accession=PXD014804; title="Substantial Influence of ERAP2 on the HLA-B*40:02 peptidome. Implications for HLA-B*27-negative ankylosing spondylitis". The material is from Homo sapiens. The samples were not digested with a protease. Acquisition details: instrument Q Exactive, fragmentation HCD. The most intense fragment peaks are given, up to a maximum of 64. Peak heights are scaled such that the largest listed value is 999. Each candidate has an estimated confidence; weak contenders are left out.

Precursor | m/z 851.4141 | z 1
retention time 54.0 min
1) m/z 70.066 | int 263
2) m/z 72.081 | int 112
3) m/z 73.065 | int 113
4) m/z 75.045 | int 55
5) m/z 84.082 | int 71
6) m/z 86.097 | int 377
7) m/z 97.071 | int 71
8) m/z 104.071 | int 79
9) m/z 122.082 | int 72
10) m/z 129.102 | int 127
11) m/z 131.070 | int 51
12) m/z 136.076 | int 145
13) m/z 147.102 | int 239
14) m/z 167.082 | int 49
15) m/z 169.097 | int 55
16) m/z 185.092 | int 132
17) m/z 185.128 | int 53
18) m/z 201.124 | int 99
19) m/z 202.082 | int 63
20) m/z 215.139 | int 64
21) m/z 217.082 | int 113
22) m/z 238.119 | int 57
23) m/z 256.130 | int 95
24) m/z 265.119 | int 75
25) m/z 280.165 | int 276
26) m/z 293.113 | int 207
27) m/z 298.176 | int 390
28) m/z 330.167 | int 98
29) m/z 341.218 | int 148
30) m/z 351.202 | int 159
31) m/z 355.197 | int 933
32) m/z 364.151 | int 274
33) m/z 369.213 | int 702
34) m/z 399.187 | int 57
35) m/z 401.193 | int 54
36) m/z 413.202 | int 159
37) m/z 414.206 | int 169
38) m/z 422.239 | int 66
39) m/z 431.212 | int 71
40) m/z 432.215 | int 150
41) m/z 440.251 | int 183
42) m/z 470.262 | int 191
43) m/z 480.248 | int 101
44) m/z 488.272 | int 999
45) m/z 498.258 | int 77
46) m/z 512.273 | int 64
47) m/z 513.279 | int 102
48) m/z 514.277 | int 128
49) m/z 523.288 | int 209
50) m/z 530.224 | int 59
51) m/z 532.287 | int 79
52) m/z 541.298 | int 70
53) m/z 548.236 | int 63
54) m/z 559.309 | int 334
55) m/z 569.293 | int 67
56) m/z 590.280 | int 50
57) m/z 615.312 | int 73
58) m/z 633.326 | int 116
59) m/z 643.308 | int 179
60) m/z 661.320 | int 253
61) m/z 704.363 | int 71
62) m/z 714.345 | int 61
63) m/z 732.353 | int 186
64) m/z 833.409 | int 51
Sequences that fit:
  YEAPSLAT [near certain]
Modifications: none
Elemental formula: C38H58N8O14
Mass error: -0.5 ppm
Explained intensity: 53%
Bonds covered: 5 of 7
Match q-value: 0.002
From protein: Proteasome subunit beta type-4 (PSMB4, P28070)
Protein's organism: Homo sapiens
Residues the ladder does not order: Y1-E2, P4-S5
Labelled peaks:
Imm-P: 70.066
Imm-L/I: 86.097
Imm-Y: 136.076
APS-H2O internal: 238.119
APS internal: 256.130
a2: 265.119
PSL-H2O internal: 280.165
b2: 293.113
PSL internal: 298.176
b3: 364.151
APSL internal: 369.213
y5-H2O: 470.262
y5: 488.272
b5-H2O: 530.224
y6-H2O: 541.298
b5: 548.236
y6: 559.309
a6: 633.326
b6-H2O: 643.308
b6: 661.320
a7: 704.363
b7-H2O: 714.345
b7: 732.353
precursor-H2O: 833.409